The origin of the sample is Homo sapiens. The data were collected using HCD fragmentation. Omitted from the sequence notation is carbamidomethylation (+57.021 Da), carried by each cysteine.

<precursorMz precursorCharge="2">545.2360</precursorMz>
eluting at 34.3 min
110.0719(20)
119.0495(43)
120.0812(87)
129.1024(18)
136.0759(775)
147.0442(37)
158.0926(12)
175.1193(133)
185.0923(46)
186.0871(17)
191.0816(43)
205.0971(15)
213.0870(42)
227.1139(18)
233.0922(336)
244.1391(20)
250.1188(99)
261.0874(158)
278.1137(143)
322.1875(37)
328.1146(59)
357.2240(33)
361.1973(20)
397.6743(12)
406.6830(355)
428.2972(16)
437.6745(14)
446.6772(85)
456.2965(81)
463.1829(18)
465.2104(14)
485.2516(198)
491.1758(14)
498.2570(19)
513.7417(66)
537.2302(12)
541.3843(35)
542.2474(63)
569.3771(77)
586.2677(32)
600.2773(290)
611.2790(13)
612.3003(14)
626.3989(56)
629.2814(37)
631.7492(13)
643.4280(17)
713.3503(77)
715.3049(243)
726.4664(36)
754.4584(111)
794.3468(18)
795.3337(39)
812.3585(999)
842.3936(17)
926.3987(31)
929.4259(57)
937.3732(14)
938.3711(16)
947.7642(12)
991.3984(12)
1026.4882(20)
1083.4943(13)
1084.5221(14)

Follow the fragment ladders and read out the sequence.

The neutral mass calculated from the precursor m/z 545.2360 and charge 2+ is 1088.457 Da.

y ladder, read from the C-terminal end, beginning with water plus a proton (19.018):
y1 175.1193: +156.1015 = R
y2 322.1875: +147.0682 = F
y3 485.2516: +163.0641 = Y
y4 600.2773: +115.0257 = D
y5 715.3049: +115.0276 = D
y6 812.3585: +97.0536 = P
y7 926.3987: +114.0402 = N
What remains between the final y ion and the whole peptide (MH+)? 163.07 = Y

Peptide match YNPDDYFR; calc. mass 1088.456 Da.

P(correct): 0.99
Matched peaks: 175.1193 is y1+; 322.1875 is y2+; 485.2516 is y3+; 600.2773 is y4+; 715.3049 is y5+; 812.3585 is y6+; 406.6830 is y6++; 926.3987 is y7+; 278.1137 is b2+; 158.0926 is y1-NH3+; 794.3468 is y6-H2O+; 795.3337 is y6-NH3+; 397.6743 is y6-H2O++; 261.0874 is b2-NH3+; 250.1188 is a2+; 185.0923 is PD-CO internal; 213.0870 is PD internal; 328.1146 is PDD internal; 491.1758 is PDDY internal; 120.0812 is imm. F; 136.0759 is imm. Y